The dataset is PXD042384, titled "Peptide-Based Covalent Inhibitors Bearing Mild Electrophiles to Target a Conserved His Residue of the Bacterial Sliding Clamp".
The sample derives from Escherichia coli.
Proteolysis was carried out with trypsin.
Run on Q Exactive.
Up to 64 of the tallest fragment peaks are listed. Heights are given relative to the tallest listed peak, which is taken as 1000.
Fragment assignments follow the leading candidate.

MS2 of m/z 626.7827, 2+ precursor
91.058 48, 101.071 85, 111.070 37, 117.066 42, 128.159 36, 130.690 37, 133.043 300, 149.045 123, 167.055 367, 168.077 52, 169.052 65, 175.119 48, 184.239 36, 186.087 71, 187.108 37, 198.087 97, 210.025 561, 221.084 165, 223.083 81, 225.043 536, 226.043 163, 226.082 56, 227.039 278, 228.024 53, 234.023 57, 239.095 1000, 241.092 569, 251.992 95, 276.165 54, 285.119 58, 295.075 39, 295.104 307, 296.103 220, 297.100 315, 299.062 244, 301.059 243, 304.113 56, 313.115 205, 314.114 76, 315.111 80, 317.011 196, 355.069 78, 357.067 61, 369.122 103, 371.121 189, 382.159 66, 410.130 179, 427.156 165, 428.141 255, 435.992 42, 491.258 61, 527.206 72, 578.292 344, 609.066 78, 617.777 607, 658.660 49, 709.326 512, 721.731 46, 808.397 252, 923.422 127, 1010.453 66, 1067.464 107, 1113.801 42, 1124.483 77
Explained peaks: y1 at 175.12; y2 at 276.17; y4 at 491.26; y5 at 578.29; y6 at 709.33; y7 at 808.40; y8 at 923.42; y9 at 1010.45; y10 at 1067.46; y11 at 1124.48; b2 at 186.09; b2-H2O at 168.08; b3-NH3 at 226.08; b4-NH3 at 313.12; b5-H2O at 427.16; b5-NH3 at 428.14; b6-NH3 at 527.21; a1 at 101.07; precursor-H2O++ at 617.78
Peptide call: QGGSDVMSNTTR
Match confidence: 0.99
Elemental formula: C47H81N17O21S
Intensity explained: 30%
Bonds covered: 10 of 11
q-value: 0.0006
Protein match: Putative acyl-CoA dehydrogenase AidB (aidB, P33224)
Residues: 188-199
Organism: Escherichia coli